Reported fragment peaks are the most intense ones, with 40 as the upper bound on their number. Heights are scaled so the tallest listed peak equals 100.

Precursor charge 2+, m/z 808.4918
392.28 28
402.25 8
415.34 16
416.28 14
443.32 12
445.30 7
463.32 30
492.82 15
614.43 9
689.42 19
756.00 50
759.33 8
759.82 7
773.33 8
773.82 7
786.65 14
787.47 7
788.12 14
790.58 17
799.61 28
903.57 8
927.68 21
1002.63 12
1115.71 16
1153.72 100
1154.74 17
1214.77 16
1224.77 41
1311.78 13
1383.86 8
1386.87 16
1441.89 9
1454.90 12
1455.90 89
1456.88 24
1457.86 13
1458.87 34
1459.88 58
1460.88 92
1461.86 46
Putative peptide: [TMTpro]-SAPELTVLVGGLR (confidence 0.98)
Mods: a TMTpro tag on the N-terminus
Chemical formula: C66[13C]7H127N17[15N]2O21
Calculated monoisotopic mass: 1614.9629 Da
Intensity explained: 38%
Source protein: Catalase-peroxidase (katG, A0A291Q0V3)
Specificity: one end was not made by the enzyme
Ion assignments: 402.25 (y4), 614.43 (y6), 927.68 (y9), 1153.72 (y11), 1224.77 (y12), 392.28 (b1), 463.32 (b2), 689.42 (b4), 903.57 (b6), 1002.63 (b7), 1115.71 (b8), 1214.77 (b9), 1441.89 (b12), 445.30 (b2-H2O), 799.61 (p-H2O(2+)), 1154.74 (y11 isotope)

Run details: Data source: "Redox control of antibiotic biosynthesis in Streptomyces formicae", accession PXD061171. The specimen is from Streptomyces formicae. Sample conditions: material: whole-cell biomass; medium: SFM agar; time: 5 days growth. Enzyme: trypsin. For these measurements the instrument was Orbitrap Eclipse and fragmentation was done by CID. Fragment tolerance: 0.5 m/z.